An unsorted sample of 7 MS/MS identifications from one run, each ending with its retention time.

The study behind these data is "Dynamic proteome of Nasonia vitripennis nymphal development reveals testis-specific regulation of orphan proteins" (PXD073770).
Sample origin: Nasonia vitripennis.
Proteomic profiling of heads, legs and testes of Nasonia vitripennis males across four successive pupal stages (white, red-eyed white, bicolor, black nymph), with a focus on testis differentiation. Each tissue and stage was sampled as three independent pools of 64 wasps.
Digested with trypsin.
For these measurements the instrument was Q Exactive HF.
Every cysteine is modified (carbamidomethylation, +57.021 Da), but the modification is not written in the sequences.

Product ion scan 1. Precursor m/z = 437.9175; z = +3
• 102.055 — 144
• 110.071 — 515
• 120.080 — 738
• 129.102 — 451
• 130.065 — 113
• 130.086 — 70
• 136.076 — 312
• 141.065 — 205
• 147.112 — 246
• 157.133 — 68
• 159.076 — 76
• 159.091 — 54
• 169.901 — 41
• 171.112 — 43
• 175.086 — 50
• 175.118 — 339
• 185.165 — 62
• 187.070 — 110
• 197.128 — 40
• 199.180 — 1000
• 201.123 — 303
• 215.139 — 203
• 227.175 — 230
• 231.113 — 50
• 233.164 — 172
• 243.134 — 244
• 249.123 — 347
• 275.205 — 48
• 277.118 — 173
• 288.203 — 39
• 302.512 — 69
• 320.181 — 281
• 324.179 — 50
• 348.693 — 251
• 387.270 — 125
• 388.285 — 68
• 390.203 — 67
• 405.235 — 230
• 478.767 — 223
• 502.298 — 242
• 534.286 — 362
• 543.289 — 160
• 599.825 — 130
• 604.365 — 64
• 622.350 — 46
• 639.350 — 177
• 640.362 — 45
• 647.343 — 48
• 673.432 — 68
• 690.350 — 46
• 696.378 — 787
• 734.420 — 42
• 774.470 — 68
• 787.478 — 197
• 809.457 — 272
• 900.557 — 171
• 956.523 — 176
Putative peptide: LLEFLGHDVLR
Confidence: 99%
Could also be: none
Labelled peaks: y1 (175.118), y2 (288.203), y3 (387.270), y4 (502.298), y5 (639.350), y5++ (320.181), y6 (696.378), y6++ (348.693), y7 (809.457), y7++ (405.235), y8 (956.523), y8++ (478.767), y9++ (543.289), y10++ (599.825), b2 (227.175), y9-H2O++ (534.286), a2 (199.180), LG internal (171.112), LE-CO internal (215.139), LE internal (243.134), EF-CO internal (249.123), EF internal (277.118), LEF internal (390.203), immonium E (102.055), immonium H (110.071), immonium F (120.080)
Elution time: 75.2 minutes

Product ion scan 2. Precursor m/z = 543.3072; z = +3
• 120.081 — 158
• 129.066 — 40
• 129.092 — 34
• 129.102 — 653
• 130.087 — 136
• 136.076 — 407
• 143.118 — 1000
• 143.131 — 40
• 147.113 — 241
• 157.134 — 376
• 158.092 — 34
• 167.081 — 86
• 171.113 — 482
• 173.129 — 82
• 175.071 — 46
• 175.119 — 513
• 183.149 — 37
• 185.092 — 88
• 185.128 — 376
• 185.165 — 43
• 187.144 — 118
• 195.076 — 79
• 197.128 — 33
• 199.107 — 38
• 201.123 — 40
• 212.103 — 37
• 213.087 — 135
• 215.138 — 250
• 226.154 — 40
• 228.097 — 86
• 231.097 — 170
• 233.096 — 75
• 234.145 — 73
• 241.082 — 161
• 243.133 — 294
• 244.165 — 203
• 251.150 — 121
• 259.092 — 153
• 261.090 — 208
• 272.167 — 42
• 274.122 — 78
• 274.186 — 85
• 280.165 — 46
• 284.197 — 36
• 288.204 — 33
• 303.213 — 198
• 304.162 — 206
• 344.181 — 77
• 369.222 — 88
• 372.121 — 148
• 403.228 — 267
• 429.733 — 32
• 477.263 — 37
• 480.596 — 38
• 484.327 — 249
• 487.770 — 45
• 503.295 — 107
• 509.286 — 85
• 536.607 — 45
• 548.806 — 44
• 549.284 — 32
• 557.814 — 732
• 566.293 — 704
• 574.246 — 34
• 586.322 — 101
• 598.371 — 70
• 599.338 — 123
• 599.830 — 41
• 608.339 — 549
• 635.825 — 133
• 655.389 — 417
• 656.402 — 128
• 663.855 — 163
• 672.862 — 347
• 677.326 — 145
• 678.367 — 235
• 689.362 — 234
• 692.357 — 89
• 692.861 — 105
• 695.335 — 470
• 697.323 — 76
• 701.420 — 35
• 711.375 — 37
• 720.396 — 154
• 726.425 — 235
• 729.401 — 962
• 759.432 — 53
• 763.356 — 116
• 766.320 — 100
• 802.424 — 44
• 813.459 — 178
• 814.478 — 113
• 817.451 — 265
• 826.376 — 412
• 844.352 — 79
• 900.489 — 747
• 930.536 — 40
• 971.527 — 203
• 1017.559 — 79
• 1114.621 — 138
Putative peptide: AVLETPSIKADAEKR
Confidence: 99%
Could also be: none
Labelled peaks: y1 (175.119), y2 (303.213), y4 (503.295), y6 (689.362), y7 (817.451), y8 (930.536), y9 (1017.559), y9++ (509.286), y10 (1114.621), y10++ (557.814), y11++ (608.339), y12++ (672.862), y13++ (729.401), b2 (171.113), b3 (284.197), y1-NH3 (158.092), y10-H2O++ (548.806), y11-H2O++ (599.338), y11-NH3++ (599.830), y12-H2O++ (663.855), y13-H2O++ (720.396), a2 (143.118), LET internal (344.181)
Elution time: 30.7 minutes

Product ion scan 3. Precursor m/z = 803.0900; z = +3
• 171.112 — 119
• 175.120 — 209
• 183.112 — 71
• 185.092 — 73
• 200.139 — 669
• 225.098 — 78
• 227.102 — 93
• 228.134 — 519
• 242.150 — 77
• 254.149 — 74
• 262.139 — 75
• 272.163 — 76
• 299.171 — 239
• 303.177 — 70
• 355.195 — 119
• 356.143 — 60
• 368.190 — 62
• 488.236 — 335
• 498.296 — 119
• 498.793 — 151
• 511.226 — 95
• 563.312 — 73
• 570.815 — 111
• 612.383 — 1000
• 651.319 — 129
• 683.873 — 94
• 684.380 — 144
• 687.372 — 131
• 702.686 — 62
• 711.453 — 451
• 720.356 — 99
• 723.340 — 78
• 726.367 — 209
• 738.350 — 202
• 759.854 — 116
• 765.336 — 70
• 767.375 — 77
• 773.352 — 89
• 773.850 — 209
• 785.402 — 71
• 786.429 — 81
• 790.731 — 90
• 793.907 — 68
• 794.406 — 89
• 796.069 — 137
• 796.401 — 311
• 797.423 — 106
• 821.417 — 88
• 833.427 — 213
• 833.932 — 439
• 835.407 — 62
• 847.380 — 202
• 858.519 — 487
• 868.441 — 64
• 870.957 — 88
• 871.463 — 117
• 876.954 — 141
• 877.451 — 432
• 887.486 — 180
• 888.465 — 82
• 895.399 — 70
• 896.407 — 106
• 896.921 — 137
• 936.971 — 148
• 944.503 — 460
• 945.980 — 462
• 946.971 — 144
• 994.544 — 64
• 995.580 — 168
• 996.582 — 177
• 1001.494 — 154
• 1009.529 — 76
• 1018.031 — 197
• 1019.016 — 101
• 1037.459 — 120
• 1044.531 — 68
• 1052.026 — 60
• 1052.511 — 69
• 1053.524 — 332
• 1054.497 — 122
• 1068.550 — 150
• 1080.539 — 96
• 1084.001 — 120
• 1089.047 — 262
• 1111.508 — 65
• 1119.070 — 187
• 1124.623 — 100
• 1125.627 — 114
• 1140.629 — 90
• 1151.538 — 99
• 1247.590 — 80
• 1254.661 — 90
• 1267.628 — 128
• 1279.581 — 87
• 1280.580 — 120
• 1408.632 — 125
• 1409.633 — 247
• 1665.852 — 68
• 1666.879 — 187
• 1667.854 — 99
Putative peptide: GITTFFVERDTPGVTVAKPEDK
Confidence: 99%
Could also be: none
Labelled peaks: y2 (262.139), y4 (488.236), y6 (687.372), y7 (786.429), y8 (887.486), y11 (1140.629), y11++ (570.815), y15++ (821.417), y16++ (870.957), y17++ (944.503), y18++ (1018.031), y19++ (1068.550), y20++ (1119.070), b2 (171.112), b3 (272.163), b11 (1267.628), y18-NH3++ (1009.529), b3-H2O (254.149), b4-H2O (355.195), b8-H2O (877.451), prec-NH3+++ (797.423), y16++ iso1 (871.463)
Further peaks fit a co-eluting peptide: NIASQHSPSDLEEHFVPLVQR/3 at m/z 801.74, with y1 (175.120), b2 (228.134), b3 (299.171), y2 (303.177), y5 (612.383), b6 (651.319), y6 (711.453), b7 (738.350), b8 (835.407), y7 (858.519), y8 (995.580), b10 (1037.459), y9 (1124.623), b12 (1279.581), b13 (1408.632), y14 (1665.852)
Elution time: 59.5 minutes

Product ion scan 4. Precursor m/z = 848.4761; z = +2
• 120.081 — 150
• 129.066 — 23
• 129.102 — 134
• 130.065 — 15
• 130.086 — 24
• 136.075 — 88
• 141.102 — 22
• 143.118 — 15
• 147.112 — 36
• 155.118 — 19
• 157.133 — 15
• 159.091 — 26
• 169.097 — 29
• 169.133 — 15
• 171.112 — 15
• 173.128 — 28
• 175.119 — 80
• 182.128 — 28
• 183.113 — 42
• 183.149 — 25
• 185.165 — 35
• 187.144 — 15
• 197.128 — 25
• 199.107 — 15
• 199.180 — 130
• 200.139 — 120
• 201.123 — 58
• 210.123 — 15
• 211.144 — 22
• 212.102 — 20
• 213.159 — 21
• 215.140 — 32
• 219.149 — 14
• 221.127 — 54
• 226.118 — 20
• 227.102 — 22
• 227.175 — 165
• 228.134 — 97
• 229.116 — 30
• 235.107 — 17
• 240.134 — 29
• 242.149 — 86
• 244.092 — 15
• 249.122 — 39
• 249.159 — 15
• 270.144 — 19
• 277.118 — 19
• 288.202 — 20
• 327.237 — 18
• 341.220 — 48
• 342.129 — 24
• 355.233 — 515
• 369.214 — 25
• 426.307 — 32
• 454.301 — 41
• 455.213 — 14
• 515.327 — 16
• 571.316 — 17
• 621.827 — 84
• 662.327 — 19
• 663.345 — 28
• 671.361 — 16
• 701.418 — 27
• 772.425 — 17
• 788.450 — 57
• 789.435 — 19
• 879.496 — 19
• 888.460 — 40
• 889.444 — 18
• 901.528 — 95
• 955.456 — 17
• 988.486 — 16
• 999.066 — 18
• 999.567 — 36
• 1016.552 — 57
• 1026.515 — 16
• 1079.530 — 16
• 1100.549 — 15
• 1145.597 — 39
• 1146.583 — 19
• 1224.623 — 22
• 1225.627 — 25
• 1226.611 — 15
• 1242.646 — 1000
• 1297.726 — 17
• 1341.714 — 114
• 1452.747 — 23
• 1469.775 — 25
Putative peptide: ILQVPEDLSWNIIR
Confidence: 99%
Could also be: none
Labelled peaks: y1 (175.119), y2 (288.202), y4 (515.327), y7 (901.528), y8 (1016.552), y9 (1145.597), y10 (1242.646), y10++ (621.827), y11 (1341.714), y11++ (671.361), y12 (1469.775), b2 (227.175), b3 (355.233), b4 (454.301), y10-NH3 (1225.627), y12-NH3 (1452.747), a2 (199.180), a3 (327.237), a4 (426.307), VP-CO internal (169.133), LS-CO internal (173.128), LS-H2O internal (183.113), VP internal (197.128), PE-CO internal (199.107), QV-CO internal (200.139), LS internal (201.123), PE internal (227.102), QV internal (228.134), DL internal (229.116), LQ internal (242.149), LQV internal (341.220), PED internal (342.129), PEDL internal (455.213), immonium W (159.091)
Elution time: 83.9 minutes

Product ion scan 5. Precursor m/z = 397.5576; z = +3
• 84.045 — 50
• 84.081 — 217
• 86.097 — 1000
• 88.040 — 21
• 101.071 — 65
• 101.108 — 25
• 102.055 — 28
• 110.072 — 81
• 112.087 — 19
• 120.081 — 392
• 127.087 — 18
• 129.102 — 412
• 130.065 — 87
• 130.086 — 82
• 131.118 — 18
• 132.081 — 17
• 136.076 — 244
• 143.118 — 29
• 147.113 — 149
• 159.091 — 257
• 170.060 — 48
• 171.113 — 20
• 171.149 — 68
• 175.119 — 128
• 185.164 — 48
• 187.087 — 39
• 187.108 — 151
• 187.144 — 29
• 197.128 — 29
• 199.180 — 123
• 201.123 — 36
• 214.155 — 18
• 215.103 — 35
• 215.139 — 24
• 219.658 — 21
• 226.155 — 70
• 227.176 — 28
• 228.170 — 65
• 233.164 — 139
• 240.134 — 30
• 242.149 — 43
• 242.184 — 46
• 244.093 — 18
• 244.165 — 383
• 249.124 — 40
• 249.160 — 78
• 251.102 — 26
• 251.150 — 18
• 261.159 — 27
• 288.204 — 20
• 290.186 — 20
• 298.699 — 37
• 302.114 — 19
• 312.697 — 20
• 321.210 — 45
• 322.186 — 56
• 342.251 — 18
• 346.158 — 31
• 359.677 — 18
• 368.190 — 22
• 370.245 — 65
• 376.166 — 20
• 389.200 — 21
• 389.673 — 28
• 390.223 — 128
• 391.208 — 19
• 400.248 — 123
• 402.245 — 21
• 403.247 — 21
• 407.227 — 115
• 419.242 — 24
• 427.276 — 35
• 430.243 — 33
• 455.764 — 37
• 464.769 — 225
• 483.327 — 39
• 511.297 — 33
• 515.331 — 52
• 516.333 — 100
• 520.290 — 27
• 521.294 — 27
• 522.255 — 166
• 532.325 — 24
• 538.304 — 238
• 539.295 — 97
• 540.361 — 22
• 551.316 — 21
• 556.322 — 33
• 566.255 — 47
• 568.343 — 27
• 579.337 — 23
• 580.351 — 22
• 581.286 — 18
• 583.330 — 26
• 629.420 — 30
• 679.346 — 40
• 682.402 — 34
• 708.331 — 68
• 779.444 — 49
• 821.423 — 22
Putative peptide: LKQLWDYPK
Confidence: 99%
Could also be: none
Labelled peaks: y1 (147.113), y2 (244.165), y3 (407.227), y4 (522.255), y5 (708.331), y6 (821.423), y8++ (539.295), b2 (242.184), b3 (370.245), b4 (483.327), y1-H2O (129.102), y1-NH3 (130.086), y2-H2O (226.155), y5-NH3++ (346.158), b4-H2O++ (233.164), a3 (342.251), KQLW internal (556.322), immonium Q-NH3 (84.045), immonium K-NH3 (84.081), immonium L/I (86.097), immonium D (88.040), immonium Q (101.071), immonium K (101.108), immonium Y (136.076), immonium W (159.091)
Elution time: 47.2 minutes

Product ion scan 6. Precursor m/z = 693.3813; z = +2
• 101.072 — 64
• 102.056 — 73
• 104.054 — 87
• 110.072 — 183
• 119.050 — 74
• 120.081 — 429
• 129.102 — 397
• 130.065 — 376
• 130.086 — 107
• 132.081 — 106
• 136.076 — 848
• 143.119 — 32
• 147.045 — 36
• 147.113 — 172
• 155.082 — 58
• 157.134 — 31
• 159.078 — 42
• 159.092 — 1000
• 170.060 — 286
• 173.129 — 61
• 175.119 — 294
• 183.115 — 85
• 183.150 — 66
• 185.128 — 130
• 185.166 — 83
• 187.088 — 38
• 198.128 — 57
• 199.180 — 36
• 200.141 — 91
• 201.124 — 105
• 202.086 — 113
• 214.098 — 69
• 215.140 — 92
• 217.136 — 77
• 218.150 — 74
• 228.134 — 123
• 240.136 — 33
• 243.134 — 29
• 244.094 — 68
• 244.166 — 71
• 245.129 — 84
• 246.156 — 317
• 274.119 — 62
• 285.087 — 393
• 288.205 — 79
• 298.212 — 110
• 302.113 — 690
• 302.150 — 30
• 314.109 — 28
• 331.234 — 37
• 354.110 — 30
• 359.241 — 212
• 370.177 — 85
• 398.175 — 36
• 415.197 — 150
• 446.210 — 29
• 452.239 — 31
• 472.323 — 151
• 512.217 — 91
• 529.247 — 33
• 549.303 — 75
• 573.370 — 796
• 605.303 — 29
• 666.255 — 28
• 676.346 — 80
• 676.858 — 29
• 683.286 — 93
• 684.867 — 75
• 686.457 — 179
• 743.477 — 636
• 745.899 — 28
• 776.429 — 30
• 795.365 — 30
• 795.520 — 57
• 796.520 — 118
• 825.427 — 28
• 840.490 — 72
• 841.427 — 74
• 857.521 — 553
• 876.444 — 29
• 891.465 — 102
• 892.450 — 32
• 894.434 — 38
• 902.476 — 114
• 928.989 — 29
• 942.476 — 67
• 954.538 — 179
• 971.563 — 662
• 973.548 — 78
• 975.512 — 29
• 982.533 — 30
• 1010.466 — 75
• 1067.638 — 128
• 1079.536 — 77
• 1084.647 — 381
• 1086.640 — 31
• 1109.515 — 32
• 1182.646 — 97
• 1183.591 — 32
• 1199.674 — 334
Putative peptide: WDLNNGITLIAR
Confidence: 99%
Could also be: none
Labelled peaks: y1 (175.119), y2 (246.156), y3 (359.241), y4 (472.323), y5 (573.370), y6 (686.457), y7 (743.477), y8 (857.521), y9 (971.563), y10 (1084.647), y11 (1199.674), b2 (302.113), b3 (415.197), y8-NH3 (840.490), y9-NH3 (954.538), y11-NH3 (1182.646), b4-NH3 (512.217), a2 (274.119), prec-NH3++ (684.867), IA-CO internal (157.134), IA internal (185.128), LN-CO internal (200.141), IT internal (215.140), LN internal (228.134), LIA internal (298.212), immonium W (159.092)
Elution time: 81.2 minutes

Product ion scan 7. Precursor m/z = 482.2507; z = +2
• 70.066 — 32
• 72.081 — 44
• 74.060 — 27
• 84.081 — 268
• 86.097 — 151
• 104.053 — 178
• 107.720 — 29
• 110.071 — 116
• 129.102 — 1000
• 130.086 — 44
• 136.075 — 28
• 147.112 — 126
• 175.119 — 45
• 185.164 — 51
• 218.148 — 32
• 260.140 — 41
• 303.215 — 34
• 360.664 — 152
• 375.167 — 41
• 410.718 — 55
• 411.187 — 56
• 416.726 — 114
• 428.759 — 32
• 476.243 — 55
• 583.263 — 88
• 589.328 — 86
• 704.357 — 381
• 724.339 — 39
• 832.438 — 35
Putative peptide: MKDLSGGQK
Confidence: 99%
Could also be: none
Labelled peaks: y1 (147.112), y5 (476.243), y6 (589.328), y7 (704.357), y8 (832.438), y8++ (416.726), b2 (260.140), b3 (375.167), y1-H2O (129.102), y1-NH3 (130.086), immonium K-NH3 (84.081), immonium L/I (86.097), immonium M (104.053)
Elution time: 9.0 minutes